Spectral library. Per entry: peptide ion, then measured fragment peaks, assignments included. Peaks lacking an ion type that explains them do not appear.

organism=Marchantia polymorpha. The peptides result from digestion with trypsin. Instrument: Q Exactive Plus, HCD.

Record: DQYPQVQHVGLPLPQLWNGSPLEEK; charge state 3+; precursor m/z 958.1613
101.071 5 imm(Q)
102.055 4 imm(E)
110.071 4 imm(H)
129.102 9 y1-H2O
130.086 4 y1-NH3
136.075 20 imm(Y)
147.113 10 y1
159.092 8 imm(W)
183.150 10 int LP-CO
198.122 5 int PQ-CO
211.144 7 int LP
216.097 7 a2
226.083 6 b2-H2O
226.118 41 int PQ
227.066 8 b2-NH3
244.093 100 b2
258.144 4 y2-H2O
276.154 7 y2
325.186 5 int PQV
339.202 17 int LPQ
405.198 4 y3
407.157 11 b3
590.302 6 int PQVQH
615.331 34 y5
681.843 8 b12++
689.367 10 int PQVQHV
690.840 13 y12-NH3++
699.355 66 y12++
702.364 7 y6
759.389 24 y7
804.415 10 y14++
850.934 4 b15++
873.431 28 y8
952.470 5 prec-NH3+++
996.458 5 b8
1042.475 5 y9-NH3
1059.506 41 y9
1152.541 7 b10
1172.593 21 y10
1225.141 5 y22-NH3++
1233.663 40 y22++
1234.638 10 b22++
1265.626 33 b11
1283.619 5 y11-NH3
1300.648 5 y11
1362.664 6 b12
1397.705 50 y12
1475.758 32 b13
Reliability: confident, 99%

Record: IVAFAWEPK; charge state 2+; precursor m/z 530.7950
102.055 2 imm(E)
120.081 21 imm(F)
129.102 8 y1-H2O
130.086 4 y1-NH3
143.118 2 int VA-CO
147.112 10 y1
159.091 9 imm(W)
171.112 3 int VA
185.164 100 a2
191.117 7 int AF-CO
213.159 46 b2
219.112 6 int AF
226.154 6 y2-H2O
230.128 1 int AW-CO
244.165 46 y2
258.123 5 int AW
284.196 9 b3
290.149 6 int AFA
316.129 5 int WE
318.179 1 int VAF
355.197 12 y3-H2O
373.207 5 y3
387.165 5 int AWE
405.190 3 int FAW
476.227 5 int AFAW
534.234 3 int FAWE
559.286 9 y4
630.323 15 y5
777.390 16 y6
830.418 1 y7-H2O
848.428 67 y7
947.498 11 y8
Reliability: confident, 99%